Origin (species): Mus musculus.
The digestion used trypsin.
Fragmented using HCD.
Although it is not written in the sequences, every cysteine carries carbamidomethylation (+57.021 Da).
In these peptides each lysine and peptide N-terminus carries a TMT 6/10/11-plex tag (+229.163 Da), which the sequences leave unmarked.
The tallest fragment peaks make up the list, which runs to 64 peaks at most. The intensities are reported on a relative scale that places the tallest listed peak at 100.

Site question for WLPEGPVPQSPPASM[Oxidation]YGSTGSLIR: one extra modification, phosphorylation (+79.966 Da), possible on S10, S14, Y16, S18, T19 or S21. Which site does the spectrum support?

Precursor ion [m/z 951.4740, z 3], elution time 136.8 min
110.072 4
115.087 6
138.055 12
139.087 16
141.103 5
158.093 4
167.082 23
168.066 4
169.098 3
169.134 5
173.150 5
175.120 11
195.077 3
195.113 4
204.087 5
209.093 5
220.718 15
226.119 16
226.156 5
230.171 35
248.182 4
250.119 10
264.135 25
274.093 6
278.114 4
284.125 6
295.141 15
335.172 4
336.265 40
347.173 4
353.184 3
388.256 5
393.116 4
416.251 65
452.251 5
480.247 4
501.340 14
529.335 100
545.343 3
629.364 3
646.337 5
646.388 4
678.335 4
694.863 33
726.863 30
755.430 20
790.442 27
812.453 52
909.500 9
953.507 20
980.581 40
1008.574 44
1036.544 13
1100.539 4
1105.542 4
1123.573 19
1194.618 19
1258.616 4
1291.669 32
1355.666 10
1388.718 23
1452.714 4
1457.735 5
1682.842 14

The answer is S10, corresponding to WLPEGPVPQS[Phospho]PPASM[Oxidation]YGSTGSLIR. Placement on S10 fits y13++ at 678.335, y14++ at 726.863 and y13 at 1355.666; placement on S14 does not. Ion evidence (y14++ at 726.863, y9 at 953.507 and y13 at 1355.666) fits S10, not Y16. Supporting ion data: y14++ at 726.863, y8 at 790.442 and y9 at 953.507. Fit: S10, not S18.

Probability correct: 99%
Peak annotations:
175.12: y1
545.34: y5
646.39: y6
790.44: y8
953.51: y9
1100.54: y10
1258.62: y12
1355.67: y13
678.34: y13++
1452.71: y14
726.86: y14++
416.25: b1
529.34: b2
755.43: b4
812.45: b5
909.50: b6
1008.57: b7
158.09: y1-NH3
629.36: y6-NH3
1036.54: y10-CH4SO
1123.57: y11-CH4SO
1194.62: y12-CH4SO
1291.67: y13-CH4SO
646.34: y13-CH4SO++
1388.72: y14-CH4SO
694.86: y14-CH4SO++
388.26: a1
501.34: a2
980.58: a7
141.10: internal-PA-CO
169.10: internal-PA
195.11: internal-PP
226.12: internal-PQ
284.13: internal-PEG
353.18: internal-PPAS
393.12: internal-PQS[Phospho]
480.25: internal-PEGPV
230.17: intact tag